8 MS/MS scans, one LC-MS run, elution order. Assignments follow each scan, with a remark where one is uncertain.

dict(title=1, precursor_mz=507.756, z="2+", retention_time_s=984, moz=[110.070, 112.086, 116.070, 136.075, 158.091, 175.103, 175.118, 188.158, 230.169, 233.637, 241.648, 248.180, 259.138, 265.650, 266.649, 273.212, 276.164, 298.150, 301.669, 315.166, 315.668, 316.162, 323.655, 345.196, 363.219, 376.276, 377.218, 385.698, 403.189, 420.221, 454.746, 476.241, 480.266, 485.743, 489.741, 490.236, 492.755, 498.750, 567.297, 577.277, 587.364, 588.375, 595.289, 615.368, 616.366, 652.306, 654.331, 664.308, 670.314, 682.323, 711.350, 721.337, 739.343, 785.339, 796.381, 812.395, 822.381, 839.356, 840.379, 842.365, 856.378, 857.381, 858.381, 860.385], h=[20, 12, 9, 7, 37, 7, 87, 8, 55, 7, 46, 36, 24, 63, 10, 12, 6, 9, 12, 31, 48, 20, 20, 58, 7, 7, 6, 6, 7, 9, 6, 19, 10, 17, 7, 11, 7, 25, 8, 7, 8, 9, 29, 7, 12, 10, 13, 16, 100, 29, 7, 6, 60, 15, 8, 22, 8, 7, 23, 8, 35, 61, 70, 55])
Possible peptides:
* (tmt)-DYSSGTR (prob. 95%)
Measured neutral mass: 1013.497 Da
Peak assignments: 112.086 -> imm. R-NH3, 136.075 -> imm. Y, 158.091 -> y1-NH3, 175.118 -> y1, 230.169 -> tag ion, 259.138 -> y2-NH3, 276.164 -> y2, 316.162 -> y3-NH3, 345.196 -> b1, 403.189 -> y4-NH3, 420.221 -> y4, 480.266 -> a2, 498.750 -> prec-H2O²⁺, 567.297 -> a3, 577.277 -> b3-H2O, 595.289 -> b3, 652.306 -> y6-H2O, 654.331 -> a4, 664.308 -> b4-H2O, 670.314 -> y6, 682.323 -> b4, 711.350 -> a5, 721.337 -> b5-H2O, 739.343 -> b5, 812.395 -> a6, 822.381 -> b6-H2O, 840.379 -> b6

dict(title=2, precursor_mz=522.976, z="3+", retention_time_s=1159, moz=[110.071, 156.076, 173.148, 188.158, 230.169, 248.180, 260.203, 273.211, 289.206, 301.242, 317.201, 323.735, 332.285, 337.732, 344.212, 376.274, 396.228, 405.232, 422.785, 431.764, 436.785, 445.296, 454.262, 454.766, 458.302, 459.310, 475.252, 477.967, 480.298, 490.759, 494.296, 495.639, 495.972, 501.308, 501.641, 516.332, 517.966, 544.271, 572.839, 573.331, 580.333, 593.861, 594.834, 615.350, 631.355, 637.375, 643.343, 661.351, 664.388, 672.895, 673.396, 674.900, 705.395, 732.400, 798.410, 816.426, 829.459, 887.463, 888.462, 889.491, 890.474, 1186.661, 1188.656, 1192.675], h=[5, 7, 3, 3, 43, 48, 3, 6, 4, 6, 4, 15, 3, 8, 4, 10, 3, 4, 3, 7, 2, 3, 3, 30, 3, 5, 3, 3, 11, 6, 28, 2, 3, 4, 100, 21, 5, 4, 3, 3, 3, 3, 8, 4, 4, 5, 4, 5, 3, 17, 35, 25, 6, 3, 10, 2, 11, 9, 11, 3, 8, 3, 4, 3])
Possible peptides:
* (tmt)-SK(tmt)PTDGM(ox)K(tmt) (prob. 90%)
Measured neutral mass: 1565.906 Da
Peak assignments: 230.169 -> tag ion, 289.206 -> a1, 317.201 -> b1, 337.732 -> b2²⁺, 376.274 -> y1, 436.785 -> b4²⁺, 459.310 -> y2-CH4SO, 494.296 -> b5²⁺, 501.641 -> prec-CH4SO³⁺, 516.332 -> y3-CH4SO, 580.333 -> y3, 631.355 -> y4-CH4SO, 829.459 -> y6-CH4SO

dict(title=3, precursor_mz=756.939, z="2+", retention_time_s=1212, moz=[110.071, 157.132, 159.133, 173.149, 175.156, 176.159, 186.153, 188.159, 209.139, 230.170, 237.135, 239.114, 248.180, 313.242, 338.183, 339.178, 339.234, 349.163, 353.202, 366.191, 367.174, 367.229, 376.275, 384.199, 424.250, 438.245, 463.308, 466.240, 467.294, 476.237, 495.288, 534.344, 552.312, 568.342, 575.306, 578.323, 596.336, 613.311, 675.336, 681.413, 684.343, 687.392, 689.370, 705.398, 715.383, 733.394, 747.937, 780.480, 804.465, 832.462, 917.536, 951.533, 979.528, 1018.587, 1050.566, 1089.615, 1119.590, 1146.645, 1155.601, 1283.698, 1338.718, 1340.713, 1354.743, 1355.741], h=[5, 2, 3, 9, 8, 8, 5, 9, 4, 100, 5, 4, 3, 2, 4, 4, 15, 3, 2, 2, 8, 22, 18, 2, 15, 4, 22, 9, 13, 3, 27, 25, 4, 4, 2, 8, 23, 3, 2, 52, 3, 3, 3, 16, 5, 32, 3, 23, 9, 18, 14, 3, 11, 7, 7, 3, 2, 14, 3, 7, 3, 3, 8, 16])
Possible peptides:
* (tmt)-HGATHVFASK(tmt) (prob. 99%)
Measured neutral mass: 1511.863 Da
Peak assignments: 110.071 -> imm. H, 209.139 -> int. HV-CO, 230.170 -> tag ion, 237.135 -> int. HV, 239.114 -> int. TH, 338.183 -> int. THV, 339.234 -> a1, 367.174 -> int. GATH, 367.229 -> b1, 376.275 -> y1, 384.199 -> int. HVF, 424.250 -> b2, 463.308 -> y2, 467.294 -> a3, 495.288 -> b3, 534.344 -> y3, 568.342 -> a4, 578.323 -> b4-H2O, 596.336 -> b4, 681.413 -> y4, 705.398 -> a5, 715.383 -> b5-H2O, 733.394 -> b5, 747.937 -> prec-H2O²⁺, 780.480 -> y5, 804.465 -> a6, 832.462 -> b6, 917.536 -> y6, 951.533 -> a7, 979.528 -> b7, 1018.587 -> y7, 1050.566 -> b8, 1089.615 -> y8, 1119.590 -> b9-H2O, 1146.645 -> y9

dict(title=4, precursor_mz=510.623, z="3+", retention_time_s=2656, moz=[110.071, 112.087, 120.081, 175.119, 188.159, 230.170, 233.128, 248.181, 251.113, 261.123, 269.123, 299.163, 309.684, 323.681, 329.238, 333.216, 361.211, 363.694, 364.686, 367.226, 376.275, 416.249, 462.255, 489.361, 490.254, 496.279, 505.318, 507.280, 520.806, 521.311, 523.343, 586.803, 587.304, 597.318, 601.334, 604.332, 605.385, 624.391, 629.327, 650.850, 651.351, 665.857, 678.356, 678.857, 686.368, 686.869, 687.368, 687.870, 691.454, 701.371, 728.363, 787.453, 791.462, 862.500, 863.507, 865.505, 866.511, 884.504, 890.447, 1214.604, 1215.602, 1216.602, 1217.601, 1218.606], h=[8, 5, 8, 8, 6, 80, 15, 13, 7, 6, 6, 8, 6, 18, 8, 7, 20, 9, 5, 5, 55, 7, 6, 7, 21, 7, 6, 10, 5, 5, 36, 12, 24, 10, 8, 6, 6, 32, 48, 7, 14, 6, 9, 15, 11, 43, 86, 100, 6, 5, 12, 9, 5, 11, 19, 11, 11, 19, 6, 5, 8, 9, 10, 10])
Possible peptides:
* (tmt)-MERPYTFK(tmt) (prob. 99%)
Measured neutral mass: 1528.847 Da
Peak assignments: 112.087 -> imm. R-NH3, 120.081 -> imm. F, 230.170 -> tag ion, 323.681 -> b3²⁺, 333.216 -> a1, 361.211 -> b1, 363.694 -> b4-NH3²⁺, 376.275 -> y1, 462.255 -> a2, 490.254 -> b2, 520.806 -> y6²⁺, 521.311 -> y6²⁺ M+1, 523.343 -> y2, 624.391 -> y3, 629.327 -> b3-NH3, 787.453 -> y4, 884.504 -> y5

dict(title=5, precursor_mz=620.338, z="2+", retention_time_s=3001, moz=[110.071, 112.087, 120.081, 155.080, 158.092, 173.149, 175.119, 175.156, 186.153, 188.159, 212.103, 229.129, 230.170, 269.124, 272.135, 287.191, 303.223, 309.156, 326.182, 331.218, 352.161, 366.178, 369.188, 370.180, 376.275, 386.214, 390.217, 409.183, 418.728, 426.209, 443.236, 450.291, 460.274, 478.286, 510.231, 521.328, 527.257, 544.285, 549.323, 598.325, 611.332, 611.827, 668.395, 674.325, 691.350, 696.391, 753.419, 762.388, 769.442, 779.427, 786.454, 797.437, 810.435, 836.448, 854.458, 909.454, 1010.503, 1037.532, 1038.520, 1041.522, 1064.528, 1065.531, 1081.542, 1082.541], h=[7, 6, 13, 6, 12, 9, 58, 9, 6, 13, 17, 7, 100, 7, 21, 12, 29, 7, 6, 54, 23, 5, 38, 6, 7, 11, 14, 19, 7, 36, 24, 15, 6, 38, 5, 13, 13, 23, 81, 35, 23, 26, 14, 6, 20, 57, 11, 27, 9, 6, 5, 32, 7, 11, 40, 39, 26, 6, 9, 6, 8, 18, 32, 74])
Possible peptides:
* (tmt)-TFAFTGPNR (prob. 99%)
Measured neutral mass: 1238.661 Da
Peak assignments: 112.087 -> imm. R-NH3, 120.081 -> imm. F, 155.080 -> int. GP, 158.092 -> y1-NH3, 175.119 -> y1, 212.103 -> int. PN, 230.170 -> tag ion, 269.124 -> int. GPN, 272.135 -> y2-NH3, 303.223 -> a1, 331.218 -> b1, 366.178 -> int. FAF, 369.188 -> y3-NH3, 386.214 -> y3, 426.209 -> y4-NH3, 443.236 -> y4, 450.291 -> a2, 460.274 -> b2-H2O, 478.286 -> b2, 521.328 -> a3, 527.257 -> y5-NH3, 544.285 -> y5, 549.323 -> b3, 611.332 -> prec-H2O²⁺, 611.827 -> prec-NH3²⁺, 668.395 -> a4, 674.325 -> y6-NH3, 691.350 -> y6, 696.391 -> b4, 762.388 -> y7, 769.442 -> a5, 779.427 -> b5-H2O, 797.437 -> b5, 836.448 -> b6-H2O, 854.458 -> b6, 909.454 -> y8

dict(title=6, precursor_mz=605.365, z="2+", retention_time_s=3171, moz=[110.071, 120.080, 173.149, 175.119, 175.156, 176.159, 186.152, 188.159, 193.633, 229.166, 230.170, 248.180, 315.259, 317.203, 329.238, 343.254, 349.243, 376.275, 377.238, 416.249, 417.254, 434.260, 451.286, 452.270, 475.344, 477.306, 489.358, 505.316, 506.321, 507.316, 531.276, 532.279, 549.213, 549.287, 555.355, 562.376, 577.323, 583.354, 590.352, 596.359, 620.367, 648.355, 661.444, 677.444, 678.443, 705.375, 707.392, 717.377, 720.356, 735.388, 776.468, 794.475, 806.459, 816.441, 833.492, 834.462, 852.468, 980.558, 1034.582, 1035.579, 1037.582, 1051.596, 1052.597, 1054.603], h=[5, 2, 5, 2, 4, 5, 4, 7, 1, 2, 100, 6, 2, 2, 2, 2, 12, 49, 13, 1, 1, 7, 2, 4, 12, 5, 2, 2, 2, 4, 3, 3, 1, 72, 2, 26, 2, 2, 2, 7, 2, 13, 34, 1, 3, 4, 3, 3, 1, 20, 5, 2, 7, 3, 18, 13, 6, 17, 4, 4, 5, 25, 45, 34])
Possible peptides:
* (tmt)-FGDVSVK(tmt) (prob. 99%)
Measured neutral mass: 1208.715 Da
Peak assignments: 120.080 -> imm. F, 230.170 -> tag ion, 349.243 -> a1, 376.275 -> y1, 377.238 -> b1, 416.249 -> b2-H2O, 417.254 -> y6²⁺, 434.260 -> b2, 475.344 -> y2, 531.276 -> b3-H2O, 549.287 -> b3, 562.376 -> y3, 596.359 -> prec-H2O²⁺, 648.355 -> b4, 661.444 -> y4, 707.392 -> a5, 717.377 -> b5-H2O, 735.388 -> b5, 776.468 -> y5, 806.459 -> a6, 816.441 -> b6-H2O, 833.492 -> y6, 834.462 -> b6

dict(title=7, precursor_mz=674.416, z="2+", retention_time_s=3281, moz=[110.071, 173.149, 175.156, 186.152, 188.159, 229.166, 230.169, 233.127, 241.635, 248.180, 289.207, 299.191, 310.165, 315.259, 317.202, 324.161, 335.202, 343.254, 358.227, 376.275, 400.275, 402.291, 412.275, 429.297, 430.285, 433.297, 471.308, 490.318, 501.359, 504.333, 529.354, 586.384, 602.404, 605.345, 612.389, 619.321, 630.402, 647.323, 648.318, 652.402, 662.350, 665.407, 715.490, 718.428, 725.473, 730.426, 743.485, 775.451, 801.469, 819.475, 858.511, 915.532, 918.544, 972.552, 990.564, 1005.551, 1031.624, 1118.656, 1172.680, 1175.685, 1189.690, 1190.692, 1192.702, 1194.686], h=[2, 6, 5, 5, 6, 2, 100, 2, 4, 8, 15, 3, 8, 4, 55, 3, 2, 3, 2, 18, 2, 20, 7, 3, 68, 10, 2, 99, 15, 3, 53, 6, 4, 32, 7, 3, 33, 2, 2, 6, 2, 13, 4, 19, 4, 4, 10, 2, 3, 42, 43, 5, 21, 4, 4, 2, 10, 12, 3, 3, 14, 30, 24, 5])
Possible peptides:
* (tmt)-SIVTLDGGK(tmt) (prob. 50%)
* (tmt)-SLVTLDGGK(tmt) (prob. 50%)
Measured neutral mass: 1346.817 Da
Peak assignments for the first candidate: 230.169 -> tag ion, 289.207 -> a1, 317.202 -> b1, 376.275 -> y1, 402.291 -> a2, 412.275 -> b2-H2O, 430.285 -> b2, 433.297 -> y2, 490.318 -> y3, 501.359 -> a3, 529.354 -> b3, 602.404 -> a4, 605.345 -> y4, 612.389 -> b4-H2O, 630.402 -> b4, 665.407 -> prec-H2O²⁺, 715.490 -> a5, 718.428 -> y5, 725.473 -> b5-H2O, 743.485 -> b5, 801.469 -> y6-H2O, 819.475 -> y6, 858.511 -> b6, 915.532 -> b7, 918.544 -> y7, 972.552 -> b8, 1031.624 -> y8

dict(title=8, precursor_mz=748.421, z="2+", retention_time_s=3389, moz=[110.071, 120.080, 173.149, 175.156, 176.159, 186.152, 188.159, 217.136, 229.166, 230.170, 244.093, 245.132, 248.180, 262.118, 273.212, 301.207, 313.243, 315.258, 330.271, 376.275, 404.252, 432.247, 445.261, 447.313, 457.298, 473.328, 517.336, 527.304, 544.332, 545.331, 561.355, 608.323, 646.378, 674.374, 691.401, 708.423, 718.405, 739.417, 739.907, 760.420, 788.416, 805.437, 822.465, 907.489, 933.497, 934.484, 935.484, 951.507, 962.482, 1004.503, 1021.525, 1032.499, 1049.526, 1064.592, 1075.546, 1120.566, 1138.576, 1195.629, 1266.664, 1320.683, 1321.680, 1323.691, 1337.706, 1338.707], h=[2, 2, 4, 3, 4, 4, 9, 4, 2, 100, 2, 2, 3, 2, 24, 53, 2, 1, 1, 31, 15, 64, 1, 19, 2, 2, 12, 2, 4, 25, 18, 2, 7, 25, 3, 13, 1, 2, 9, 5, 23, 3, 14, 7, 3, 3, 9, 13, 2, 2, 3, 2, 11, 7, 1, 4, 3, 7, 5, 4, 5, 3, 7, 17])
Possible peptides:
* (tmt)-AMIENFNAK(tmt) (prob. 99%)
Measured neutral mass: 1494.827 Da
Peak assignments: 120.080 -> imm. F, 217.136 -> int. MI-CO, 230.170 -> tag ion, 244.093 -> int. EN, 245.132 -> int. MI, 262.118 -> int. NF, 273.212 -> a1, 301.207 -> b1, 376.275 -> y1, 404.252 -> a2, 432.247 -> b2, 447.313 -> y2, 517.336 -> a3, 544.332 -> y3-NH3, 545.331 -> b3, 561.355 -> y3, 646.378 -> a4, 674.374 -> b4, 691.401 -> y4-NH3, 708.423 -> y4, 739.417 -> prec-H2O²⁺, 739.907 -> prec-NH3²⁺, 760.420 -> a5, 788.416 -> b5, 805.437 -> y5-NH3, 822.465 -> y5, 907.489 -> a6, 933.497 -> y6-H2O, 934.484 -> y6-NH3, 935.484 -> b6, 951.507 -> y6, 1032.499 -> b7-NH3, 1049.526 -> b7, 1064.592 -> y7, 1120.566 -> b8, 1195.629 -> y8

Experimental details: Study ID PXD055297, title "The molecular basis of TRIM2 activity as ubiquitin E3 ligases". Species listed for the study: Homo sapiens and Mus musculus. Sample details: method: TMT isobaric labelling, high pH reversed-phase fractionation, nanoLC-MS/MS DDA; fraction: fraction 3. Proteolysis: trypsin. Acquired with HCD fragmentation.